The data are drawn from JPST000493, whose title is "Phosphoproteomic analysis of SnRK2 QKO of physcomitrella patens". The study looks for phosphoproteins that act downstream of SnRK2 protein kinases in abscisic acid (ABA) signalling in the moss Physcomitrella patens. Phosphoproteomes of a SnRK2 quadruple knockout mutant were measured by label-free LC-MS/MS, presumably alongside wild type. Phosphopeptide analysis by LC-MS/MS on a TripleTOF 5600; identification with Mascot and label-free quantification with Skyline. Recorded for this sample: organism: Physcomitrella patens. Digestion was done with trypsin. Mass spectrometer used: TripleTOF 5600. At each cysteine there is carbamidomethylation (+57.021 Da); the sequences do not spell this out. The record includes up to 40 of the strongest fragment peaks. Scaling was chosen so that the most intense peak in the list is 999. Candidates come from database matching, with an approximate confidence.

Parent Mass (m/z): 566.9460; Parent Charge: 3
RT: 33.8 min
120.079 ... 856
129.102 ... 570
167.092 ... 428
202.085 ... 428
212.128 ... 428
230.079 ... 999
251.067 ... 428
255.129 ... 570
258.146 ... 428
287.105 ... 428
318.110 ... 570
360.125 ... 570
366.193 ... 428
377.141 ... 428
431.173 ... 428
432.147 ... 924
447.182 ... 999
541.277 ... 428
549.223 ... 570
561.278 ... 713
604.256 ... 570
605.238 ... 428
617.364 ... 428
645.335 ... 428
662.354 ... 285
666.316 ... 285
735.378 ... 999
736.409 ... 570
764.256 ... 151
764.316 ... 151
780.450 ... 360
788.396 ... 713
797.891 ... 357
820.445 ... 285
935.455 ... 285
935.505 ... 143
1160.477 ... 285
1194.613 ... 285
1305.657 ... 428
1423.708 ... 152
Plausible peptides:
1) NDFQIGHVHFVEEK, probability 90%
Molecular formula: C77H111N21O23
Calculated mass: 1697.8162 Da
Precursor error: +0.0 ppm
Explained intensity: 41%
Bonds covered: 5 of 13
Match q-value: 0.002
Measured neutral mass: 1697.816 Da
Identified fragments: Imm-F = 120.08, y1-H2O = 129.10, a2 = 202.09, b2 = 230.08, y2-H2O = 258.15, b3-NH3 = 360.13, b3 = 377.14, y9++ = 541.28, p-NH3+++ = 561.28, y12++ = 735.38, y6 = 788.40, y10 = 1194.61, y11-NH3 = 1305.66